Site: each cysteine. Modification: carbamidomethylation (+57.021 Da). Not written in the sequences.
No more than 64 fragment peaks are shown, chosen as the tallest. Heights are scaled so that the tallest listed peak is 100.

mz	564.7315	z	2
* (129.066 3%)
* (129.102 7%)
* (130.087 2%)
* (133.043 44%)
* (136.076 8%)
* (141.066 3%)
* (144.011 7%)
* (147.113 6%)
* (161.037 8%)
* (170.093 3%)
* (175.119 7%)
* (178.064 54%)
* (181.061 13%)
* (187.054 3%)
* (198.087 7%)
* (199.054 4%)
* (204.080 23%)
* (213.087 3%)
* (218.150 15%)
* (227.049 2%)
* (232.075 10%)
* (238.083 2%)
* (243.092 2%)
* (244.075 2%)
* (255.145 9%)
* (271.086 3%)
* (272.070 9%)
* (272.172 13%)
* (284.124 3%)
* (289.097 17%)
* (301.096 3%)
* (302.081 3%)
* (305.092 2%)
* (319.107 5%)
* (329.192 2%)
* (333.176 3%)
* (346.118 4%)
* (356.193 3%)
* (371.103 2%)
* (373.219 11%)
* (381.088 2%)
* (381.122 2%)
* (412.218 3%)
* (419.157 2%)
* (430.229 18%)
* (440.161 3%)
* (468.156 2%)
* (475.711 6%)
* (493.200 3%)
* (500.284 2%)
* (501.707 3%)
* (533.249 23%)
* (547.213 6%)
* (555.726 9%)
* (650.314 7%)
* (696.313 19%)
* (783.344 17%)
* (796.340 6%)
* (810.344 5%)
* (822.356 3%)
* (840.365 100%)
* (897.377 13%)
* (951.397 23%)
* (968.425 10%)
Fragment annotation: 133.043 = a1, 136.076 = immonium Y, 175.119 = y1, 255.145 = y2-NH3, 271.086 = b2-H2O, 272.070 = b2-NH3, 272.172 = y2, 289.097 = b2, 346.118 = b3, 356.193 = y3-NH3, 373.219 = y3, 468.156 = GSYC internal, 475.711 = y8-H2O++, 533.249 = y4, 555.726 = parent-H2O++, 696.313 = y5, 783.344 = y6, 822.356 = y7-H2O, 840.365 = y7, 951.397 = y8-NH3, 968.425 = y8
Hits:
  CQGSYCTPR | confident
Chemical formula: C44H69N15O16S2 | Monoisotopic mass: 1127.4488 Da | Share of listed intensity explained: 55% | Cleavages seen: 8 of 8 | Protein: NAD(FAD)-dependent dehydrogenase, putative (EHI_099700, C4M6H3) | Protein's organism: Entamoeba histolytica | Precursor neutral mass: 1127.448 Da | Residues whose order the peaks leave open: none
Probably co-isolated: CASCGYPDAK [z=2] - 147.113 = y1, 218.150 = y2, 232.075 = b2, 319.107 = b3, 333.176 = y3, 430.229 = y4, 650.314 = y6, 810.344 = y7, 897.377 = y8

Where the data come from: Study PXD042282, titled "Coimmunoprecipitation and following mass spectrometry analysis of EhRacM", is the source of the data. This sample is of Entamoeba histolytica HM-1:IMSS origin. For digestion, trypsin was used. The measurements were made on Orbitrap Fusion Lumos.